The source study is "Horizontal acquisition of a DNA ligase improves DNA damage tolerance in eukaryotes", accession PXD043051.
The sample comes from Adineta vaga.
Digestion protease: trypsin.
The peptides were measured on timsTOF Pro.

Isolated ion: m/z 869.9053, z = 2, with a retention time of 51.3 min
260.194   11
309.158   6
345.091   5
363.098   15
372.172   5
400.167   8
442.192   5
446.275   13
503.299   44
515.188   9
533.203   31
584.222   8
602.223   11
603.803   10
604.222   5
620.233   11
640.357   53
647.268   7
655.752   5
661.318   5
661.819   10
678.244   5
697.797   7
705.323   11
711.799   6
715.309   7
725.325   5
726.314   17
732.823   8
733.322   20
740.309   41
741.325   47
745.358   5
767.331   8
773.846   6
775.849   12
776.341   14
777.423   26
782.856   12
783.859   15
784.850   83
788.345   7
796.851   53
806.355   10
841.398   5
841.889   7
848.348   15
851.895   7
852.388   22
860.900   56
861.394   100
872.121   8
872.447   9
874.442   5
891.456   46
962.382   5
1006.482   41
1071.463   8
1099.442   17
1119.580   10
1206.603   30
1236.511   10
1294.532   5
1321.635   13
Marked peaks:
260.19,y2 +IK
446.28,y3 +W
503.30,y4 +G
640.36,y5 +H
777.42,y6 +H
891.46,y7 +N
1006.48,y8 +D
1119.58,y9 +L
1206.60,y10 +S
603.80,y10(2+)
1321.64,y11 +D
661.32,y11(2+)
741.33,y12(2+) +C(+57.02)
784.85,y13(2+) +S
841.40,y14(2+) +L
533.20,b5
620.23,b6 +S
733.32,b7 +L
848.35,b8 +D
962.38,b9 +N
1099.44,b10 +H
1236.51,b11 +H
647.27,b12(2+) +G
740.31,b13(2+) +W
796.85,b14(2+) +I
874.44,y7-17
732.82,y12-17(2+)
775.85,y13-18(2+)
776.34,y13-17(2+)
400.17,b4-18
515.19,b5-18
602.22,b6-18
715.31,b7-18
788.35,b14-17(2+)
705.32,a7
860.90,parent-18(2+)
861.39,parent-17(2+)
363.10,internal SC(+57.02)D
Likeliest peptide: GLSC(+57.02)DSLDNHHGWIK
Match confidence: 70%
Alternative assignments: GLSC(+57.02)DSIDNHHGWIK, 30%
Mass alone cannot separate the I and L versions.
Measured neutral mass: 1737.796 Da